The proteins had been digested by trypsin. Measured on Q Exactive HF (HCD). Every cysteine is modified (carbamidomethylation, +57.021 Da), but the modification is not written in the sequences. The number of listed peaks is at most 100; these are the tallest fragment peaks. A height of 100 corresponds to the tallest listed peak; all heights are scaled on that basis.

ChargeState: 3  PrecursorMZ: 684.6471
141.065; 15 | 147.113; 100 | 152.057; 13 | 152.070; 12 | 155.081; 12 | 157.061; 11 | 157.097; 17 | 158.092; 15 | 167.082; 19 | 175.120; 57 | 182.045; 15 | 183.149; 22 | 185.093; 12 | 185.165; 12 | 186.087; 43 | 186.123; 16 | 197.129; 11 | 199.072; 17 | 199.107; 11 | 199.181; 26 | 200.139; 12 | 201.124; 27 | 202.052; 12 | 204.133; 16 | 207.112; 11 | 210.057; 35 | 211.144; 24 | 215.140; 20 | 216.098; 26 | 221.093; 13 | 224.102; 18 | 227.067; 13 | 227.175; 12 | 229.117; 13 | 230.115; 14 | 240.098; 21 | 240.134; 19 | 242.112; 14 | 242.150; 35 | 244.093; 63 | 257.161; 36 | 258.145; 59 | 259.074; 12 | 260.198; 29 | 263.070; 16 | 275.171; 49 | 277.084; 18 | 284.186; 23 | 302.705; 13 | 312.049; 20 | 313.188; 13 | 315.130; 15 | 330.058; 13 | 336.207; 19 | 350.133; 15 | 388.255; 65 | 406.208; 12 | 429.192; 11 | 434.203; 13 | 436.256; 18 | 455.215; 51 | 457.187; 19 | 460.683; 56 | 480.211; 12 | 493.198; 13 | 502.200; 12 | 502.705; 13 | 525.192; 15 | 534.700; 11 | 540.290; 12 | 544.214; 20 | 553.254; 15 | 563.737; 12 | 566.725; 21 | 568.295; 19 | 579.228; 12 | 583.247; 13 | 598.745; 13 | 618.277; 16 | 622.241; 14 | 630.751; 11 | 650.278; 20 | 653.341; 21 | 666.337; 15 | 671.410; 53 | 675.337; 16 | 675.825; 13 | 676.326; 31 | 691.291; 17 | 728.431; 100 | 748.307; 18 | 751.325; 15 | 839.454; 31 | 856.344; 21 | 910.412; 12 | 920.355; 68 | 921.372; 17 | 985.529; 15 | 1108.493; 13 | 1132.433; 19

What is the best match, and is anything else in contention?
{"AM(ox)THSFGGDM(ox)EQGPSVIQK": 0.99}

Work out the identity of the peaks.
- y7, 728.431
- y1, 147.113
- b9, 920.355
- y3, 388.255
- y2-NH3, 258.145
- b9++, 460.683
- y6, 671.410
- y2, 275.171
- y2-H2O, 257.161
- y8-NH3, 839.454
- b5, 544.214
- y6++, 336.207
- b4, 457.187
- b11-CH4SO, 1132.433
- internal GPS-H2O, 224.102
- b7, 748.307
- b6, 691.291
- b10-H2O++, 525.192
- y9, 985.529
- internal EQG, 315.130
- internal GPS, 242.112
- b2-CH4SO, 155.081
- a4, 429.192

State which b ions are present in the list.
b4, b5, b6, b7 and b9.

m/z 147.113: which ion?
m/z 147.113 represents y1, namely the last residue (K), charge 1+.

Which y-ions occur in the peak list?
y1, y2, y3, y6, y7 and y9.